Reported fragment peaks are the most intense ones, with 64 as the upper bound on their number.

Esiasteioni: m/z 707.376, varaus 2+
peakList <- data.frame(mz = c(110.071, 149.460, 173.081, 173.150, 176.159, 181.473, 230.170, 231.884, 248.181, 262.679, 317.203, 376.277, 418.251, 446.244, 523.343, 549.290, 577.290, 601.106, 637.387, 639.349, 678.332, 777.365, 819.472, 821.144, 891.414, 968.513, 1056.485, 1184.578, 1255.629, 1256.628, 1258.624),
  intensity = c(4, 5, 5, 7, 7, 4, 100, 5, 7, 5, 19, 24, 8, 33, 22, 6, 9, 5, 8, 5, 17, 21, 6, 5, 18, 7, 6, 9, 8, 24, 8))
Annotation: 376.277 y1 +K(+229.16) | 523.343 y2 +F | 637.387 y3 +N | 968.513 y6 +MEA | 549.290 y7++ +E | 317.203 b1 +(+229.16)-S | 446.244 b2 +E | 577.290 b3 +M | 777.365 b5 +EA | 891.414 b6 +N | 819.472 y5-H2O | 418.251 a2 | 230.170 tag ion
Suggested sequence: (+229.16)-SEMEANFK(+229.16)
Probability correct: 99%
Modifications: a TMT 6/10/11-plex tag on the N-terminus and a TMT 6/10/11-plex tag on K8 | Molecular formula: C56[13C]8H102N12[15N]2O19S | Share of listed intensity explained: 67% | Backbone bonds with an ion: 6 of 7 | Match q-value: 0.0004 | Protein: Acidic fibroblast growth factor intracellular-binding protein (FIBP, O43427) | Cleavage: one end was not made by the enzyme

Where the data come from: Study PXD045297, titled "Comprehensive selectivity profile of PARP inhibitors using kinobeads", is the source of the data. Sampled organism(s): Homo sapiens. Recorded for this sample: material: lysate mix of HEK293, K-562, HepG2 cells and placenta; method: kinobeads pull-down, TMT labelled. Protein digestion was performed with trypsin.